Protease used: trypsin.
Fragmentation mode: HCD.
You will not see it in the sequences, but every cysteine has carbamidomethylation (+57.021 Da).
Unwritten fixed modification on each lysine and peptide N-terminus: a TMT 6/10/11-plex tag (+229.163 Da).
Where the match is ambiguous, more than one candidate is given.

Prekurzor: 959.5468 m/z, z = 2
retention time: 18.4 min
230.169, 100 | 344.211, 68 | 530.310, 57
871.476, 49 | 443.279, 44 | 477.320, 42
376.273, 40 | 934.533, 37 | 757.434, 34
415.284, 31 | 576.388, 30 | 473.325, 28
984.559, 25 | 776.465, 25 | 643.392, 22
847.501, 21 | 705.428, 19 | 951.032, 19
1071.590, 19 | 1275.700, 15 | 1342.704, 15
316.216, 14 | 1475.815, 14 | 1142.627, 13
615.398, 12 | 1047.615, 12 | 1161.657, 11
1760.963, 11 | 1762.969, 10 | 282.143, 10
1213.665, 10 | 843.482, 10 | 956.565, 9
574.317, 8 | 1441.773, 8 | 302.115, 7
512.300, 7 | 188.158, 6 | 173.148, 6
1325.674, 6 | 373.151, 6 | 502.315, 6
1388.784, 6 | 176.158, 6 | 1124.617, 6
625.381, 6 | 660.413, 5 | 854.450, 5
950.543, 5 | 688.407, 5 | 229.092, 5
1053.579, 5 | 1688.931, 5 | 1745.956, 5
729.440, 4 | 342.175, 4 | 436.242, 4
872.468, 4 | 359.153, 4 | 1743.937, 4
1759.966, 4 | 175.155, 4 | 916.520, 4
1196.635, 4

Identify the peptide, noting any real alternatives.
1) NVSLNNLSAAEVTK, 99%

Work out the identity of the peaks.
ion	m/z
int(NN)	229.092
tag ion	230.169
a1	316.216
int(LNN)	342.175
b1	344.211
int(SAAE)	359.153
y1	376.273
a2	415.284
b2	443.279
y2	477.320
a3	502.315
b3-H2O	512.300
b3	530.310
y3	576.388
a4	615.398
b4-H2O	625.381
b4	643.392
y4-NH3	688.407
y4	705.428
a5	729.440
b5	757.434
y5	776.465
a6	843.482
y6	847.501
b6-NH3	854.450
b6	871.476
y7-H2O	916.520
y7	934.533
p-H2O²⁺	950.543
p-NH3²⁺	951.032
a7	956.565
b7	984.559
y8	1047.615
b8-H2O	1053.579
b8	1071.590
b9-H2O	1124.617
b9	1142.627
y9	1161.657
b10-NH3	1196.635
b10	1213.665
y10	1275.700
b11-NH3	1325.674
b11	1342.704
y11	1388.784
b12	1441.773
y12	1475.815

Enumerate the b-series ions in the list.
b1, b2, b3, b4, b5, b6, b7, b8, b9, b10, b11 and b12.

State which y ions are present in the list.
y1, y2, y3, y4, y5, y6, y7, y8, y9, y10, y11 and y12.

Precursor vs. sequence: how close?
Calculation gives m/z 959.5541, hence an error of -7.6 ppm.